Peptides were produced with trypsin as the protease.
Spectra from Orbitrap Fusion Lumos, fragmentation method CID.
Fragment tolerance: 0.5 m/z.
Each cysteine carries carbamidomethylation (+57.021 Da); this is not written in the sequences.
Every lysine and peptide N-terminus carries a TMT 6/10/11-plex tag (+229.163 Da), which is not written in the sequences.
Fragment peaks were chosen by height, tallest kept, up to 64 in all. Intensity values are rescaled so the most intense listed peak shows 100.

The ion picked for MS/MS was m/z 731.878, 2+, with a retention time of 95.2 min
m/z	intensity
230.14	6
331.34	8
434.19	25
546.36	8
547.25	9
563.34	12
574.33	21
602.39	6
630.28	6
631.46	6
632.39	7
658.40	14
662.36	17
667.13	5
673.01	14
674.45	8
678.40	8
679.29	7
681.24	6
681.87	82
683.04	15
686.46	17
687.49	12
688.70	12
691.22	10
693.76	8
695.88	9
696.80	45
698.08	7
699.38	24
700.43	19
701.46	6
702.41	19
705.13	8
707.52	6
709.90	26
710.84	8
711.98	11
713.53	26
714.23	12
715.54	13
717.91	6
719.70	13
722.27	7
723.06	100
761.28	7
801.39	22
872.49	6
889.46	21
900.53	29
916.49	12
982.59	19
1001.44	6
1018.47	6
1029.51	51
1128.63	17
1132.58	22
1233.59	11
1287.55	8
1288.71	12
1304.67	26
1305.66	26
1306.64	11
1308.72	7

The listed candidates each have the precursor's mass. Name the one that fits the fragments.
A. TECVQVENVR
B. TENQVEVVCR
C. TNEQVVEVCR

C

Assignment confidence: 0.99
Interpreted peaks: {"434.19": "y3 +VCR", "563.34": "y4 +E", "662.36": "y5 +V", "761.28": "y6 +V", "889.46": "y7 +Q", "1018.47": "y8 +E", "1132.58": "y9 +N", "331.34": "b1 +T", "574.33": "b3 +NE", "702.41": "b4 +Q", "801.39": "b5 +V", "900.53": "b6 +V", "1029.51": "b7 +E", "1128.63": "b8 +V", "1288.71": "b9 +C", "546.36": "a3", "674.45": "a4", "723.06": "prec-18^2+"}